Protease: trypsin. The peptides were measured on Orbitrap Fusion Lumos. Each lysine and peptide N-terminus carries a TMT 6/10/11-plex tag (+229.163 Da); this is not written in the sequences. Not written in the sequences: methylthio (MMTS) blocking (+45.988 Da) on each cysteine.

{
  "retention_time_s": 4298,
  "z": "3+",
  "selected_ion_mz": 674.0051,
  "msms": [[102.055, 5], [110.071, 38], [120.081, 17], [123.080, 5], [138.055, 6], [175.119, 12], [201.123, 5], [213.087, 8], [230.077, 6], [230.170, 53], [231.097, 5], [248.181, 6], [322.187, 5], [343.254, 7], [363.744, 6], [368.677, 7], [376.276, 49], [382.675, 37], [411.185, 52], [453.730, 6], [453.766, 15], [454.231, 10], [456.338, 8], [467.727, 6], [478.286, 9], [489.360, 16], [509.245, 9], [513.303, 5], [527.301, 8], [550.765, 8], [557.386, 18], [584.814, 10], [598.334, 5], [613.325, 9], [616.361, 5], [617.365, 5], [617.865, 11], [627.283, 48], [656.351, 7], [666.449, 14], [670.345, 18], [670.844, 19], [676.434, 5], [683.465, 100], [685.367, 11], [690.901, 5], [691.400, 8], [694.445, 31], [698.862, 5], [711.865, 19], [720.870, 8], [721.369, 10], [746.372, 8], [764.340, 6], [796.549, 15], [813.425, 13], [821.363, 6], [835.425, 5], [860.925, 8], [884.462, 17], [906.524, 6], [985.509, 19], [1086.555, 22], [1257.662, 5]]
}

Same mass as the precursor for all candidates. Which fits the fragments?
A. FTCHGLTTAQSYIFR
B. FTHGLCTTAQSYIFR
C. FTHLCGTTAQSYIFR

Option: A; peptide: FTCHGLTTAQSYIFR. Totals of matched b and y ions: 15 for A, 10 for B and 10 for C.

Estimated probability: 99%
Labelled peaks: 175.119 -> y1 +R | 322.187 -> y2 +F | 598.334 -> y4 +YI | 685.367 -> y5 +S | 813.425 -> y6 +Q | 884.462 -> y7 +A | 985.509 -> y8 +T | 1086.555 -> y9 +T | 478.286 -> b2 +FT | 627.283 -> b3 +C | 764.340 -> b4 +H | 382.675 -> b4++ | 821.363 -> b5 +G | 411.185 -> b5++ | 467.727 -> b6++ +L | 509.245 -> b7-H2O++ | 110.071 -> imm(H) | 120.081 -> imm(F) | 230.170 -> intact tag